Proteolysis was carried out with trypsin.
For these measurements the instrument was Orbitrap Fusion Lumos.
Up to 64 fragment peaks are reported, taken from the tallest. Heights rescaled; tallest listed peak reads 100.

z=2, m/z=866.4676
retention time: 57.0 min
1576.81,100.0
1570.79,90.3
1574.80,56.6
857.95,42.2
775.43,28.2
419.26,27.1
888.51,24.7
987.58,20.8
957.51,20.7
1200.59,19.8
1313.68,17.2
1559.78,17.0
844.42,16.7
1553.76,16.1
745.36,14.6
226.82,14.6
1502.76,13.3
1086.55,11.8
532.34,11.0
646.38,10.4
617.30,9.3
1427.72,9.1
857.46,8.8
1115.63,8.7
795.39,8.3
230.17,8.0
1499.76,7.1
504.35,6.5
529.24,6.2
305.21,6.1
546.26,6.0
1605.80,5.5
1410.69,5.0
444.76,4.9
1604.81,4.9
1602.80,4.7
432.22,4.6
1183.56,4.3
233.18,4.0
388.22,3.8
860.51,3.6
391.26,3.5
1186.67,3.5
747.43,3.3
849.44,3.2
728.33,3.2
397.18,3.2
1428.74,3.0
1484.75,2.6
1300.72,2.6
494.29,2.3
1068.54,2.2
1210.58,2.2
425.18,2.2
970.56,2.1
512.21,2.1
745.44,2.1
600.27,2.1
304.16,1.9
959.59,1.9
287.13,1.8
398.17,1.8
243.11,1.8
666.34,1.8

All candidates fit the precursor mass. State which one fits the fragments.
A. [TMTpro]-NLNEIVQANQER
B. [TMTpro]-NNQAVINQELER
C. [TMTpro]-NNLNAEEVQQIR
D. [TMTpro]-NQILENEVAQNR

The answer is [TMTpro]-NLNEIVQANQER, option A. b and y ions with a match: 19 for A, 4 for B, 4 for C and 2 for D.

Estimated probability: 99%
Matched peaks:
243.11: int(NQ)
287.13: y2-NH3
304.16: y2
305.21: intact tag
391.26: a1
419.26: b1
432.22: y3
504.35: a2
529.24: y4-NH3
532.34: b2
546.26: y4
600.27: y5-NH3
617.30: y5
646.38: b3
728.33: y6-NH3
745.36: y6
747.43: a4
775.43: b4
844.42: y7
857.46: precursor-H2O 2+
857.95: precursor-NH3 2+
860.51: a5
888.51: b5
957.51: y8
959.59: a6
970.56: b6-NH3
987.58: b6
1068.54: y9-H2O
1086.55: y9
1115.63: b7
1183.56: y10-NH3
1186.67: b8
1200.59: y10
1300.72: b9
1313.68: y11